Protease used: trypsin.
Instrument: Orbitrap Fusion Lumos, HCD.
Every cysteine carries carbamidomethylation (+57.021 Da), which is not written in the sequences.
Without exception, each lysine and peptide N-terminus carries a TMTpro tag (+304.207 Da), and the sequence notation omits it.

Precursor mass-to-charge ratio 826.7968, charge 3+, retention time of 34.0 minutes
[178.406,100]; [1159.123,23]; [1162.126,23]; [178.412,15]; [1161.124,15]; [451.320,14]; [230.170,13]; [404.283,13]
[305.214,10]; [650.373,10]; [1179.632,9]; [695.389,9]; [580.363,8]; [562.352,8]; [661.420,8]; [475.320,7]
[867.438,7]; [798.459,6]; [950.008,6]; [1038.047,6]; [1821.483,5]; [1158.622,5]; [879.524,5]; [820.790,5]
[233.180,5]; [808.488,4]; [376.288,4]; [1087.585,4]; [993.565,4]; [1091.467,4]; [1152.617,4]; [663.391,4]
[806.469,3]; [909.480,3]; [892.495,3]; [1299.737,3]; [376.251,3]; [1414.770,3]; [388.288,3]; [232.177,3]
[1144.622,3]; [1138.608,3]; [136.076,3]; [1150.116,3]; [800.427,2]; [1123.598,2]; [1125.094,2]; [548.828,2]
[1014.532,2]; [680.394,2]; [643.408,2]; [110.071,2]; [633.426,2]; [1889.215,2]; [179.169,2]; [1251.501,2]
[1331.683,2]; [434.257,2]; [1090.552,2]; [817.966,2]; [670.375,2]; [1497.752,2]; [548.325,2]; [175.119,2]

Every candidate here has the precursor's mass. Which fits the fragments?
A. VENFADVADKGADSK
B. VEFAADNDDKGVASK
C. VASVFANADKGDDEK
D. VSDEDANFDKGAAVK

Choose C, VASVFANADKGDDEK.

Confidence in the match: high, 99%
Peak labels: 305.21 -> cleaved tag, 376.29 -> a1, 404.28 -> b1, 451.32 -> y1, 475.32 -> b2, 562.35 -> b3, 580.36 -> y2, 633.43 -> a4, 643.41 -> b4-H2O, 650.37 -> y6(2+), 661.42 -> b4, 695.39 -> y3, 800.43 -> y9(2+), 806.47 -> b10(2+), 808.49 -> b5, 820.79 -> precursor-H2O(3+), 867.44 -> y5, 879.52 -> b6, 892.50 -> b12(2+), 909.48 -> y11(2+), 950.01 -> b13(2+), 993.57 -> b7, 1014.53 -> b14(2+), 1038.05 -> y14(2+), 1179.63 -> b9, 1299.74 -> y6, 1414.77 -> y7